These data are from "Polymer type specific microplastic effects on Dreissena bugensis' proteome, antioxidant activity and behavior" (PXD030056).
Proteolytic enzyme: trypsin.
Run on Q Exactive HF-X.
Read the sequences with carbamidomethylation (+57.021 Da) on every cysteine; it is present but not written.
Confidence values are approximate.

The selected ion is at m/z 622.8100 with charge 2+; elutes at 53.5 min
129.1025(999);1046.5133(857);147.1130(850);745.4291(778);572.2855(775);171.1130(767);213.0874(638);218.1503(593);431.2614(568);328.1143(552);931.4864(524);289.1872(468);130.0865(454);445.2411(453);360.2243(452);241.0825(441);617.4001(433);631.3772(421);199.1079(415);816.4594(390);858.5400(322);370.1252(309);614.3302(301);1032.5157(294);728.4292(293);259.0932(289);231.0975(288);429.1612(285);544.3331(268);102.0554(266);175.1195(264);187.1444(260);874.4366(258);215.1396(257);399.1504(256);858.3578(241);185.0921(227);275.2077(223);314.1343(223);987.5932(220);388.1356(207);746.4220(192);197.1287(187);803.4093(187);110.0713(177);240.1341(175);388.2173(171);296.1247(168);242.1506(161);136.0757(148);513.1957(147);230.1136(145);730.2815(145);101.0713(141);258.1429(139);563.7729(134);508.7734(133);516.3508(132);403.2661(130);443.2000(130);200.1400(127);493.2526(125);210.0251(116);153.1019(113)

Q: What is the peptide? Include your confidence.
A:
1) TPDDANSIAAAAK, 99%

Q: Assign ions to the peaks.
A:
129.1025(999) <y1-H2O>;1046.5133(857) <y11>;147.1130(850) <y1>;745.4291(778) <?>;572.2855(775) <y12^2>;171.1130(767) <a2>;213.0874(638) <internal-PD>;218.1503(593) <y2>;431.2614(568) <y5>;328.1143(552) <internal-PDD>;931.4864(524) <y10>;289.1872(468) <y3>;130.0865(454) <y1-NH3>;445.2411(453) <?>;360.2243(452) <y4>;241.0825(441) <?>;617.4001(433) <?>;631.3772(421) <y7>;199.1079(415) <b2>;816.4594(390) <y9>;858.5400(322) <?>;370.1252(309) <?>;614.3302(301) <?>;1032.5157(294) <?>;728.4292(293) <?>;259.0932(289) <?>;231.0975(288) <?>;429.1612(285) <b4>;544.3331(268) <?>;102.0554(266) <?>;175.1195(264) <?>;187.1444(260) <?>;874.4366(258) <?>;215.1396(257) <?>;399.1504(256) <internal-PDDA>;858.3578(241) <?>;185.0921(227) <internal-PD-CO>;275.2077(223) <?>;314.1343(223) <b3>;987.5932(220) <?>;388.1356(207) <?>;746.4220(192) <?>;197.1287(187) <?>;803.4093(187) <?>;110.0713(177) <?>;240.1341(175) <?>;388.2173(171) <?>;296.1247(168) <b3-H2O>;242.1506(161) <?>;136.0757(148) <?>;513.1957(147) <internal-PDDAN>;230.1136(145) <?>;730.2815(145) <?>;101.0713(141) <?>;258.1429(139) <?>;563.7729(134) <y12-NH3^2>;508.7734(133) <?>;516.3508(132) <?>;403.2661(130) <?>;443.2000(130) <?>;200.1400(127) <y2-H2O>;493.2526(125) <?>;210.0251(116) <?>;153.1019(113) <?>

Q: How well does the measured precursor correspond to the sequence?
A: Theory gives m/z 622.8095; the error is then +0.8 ppm.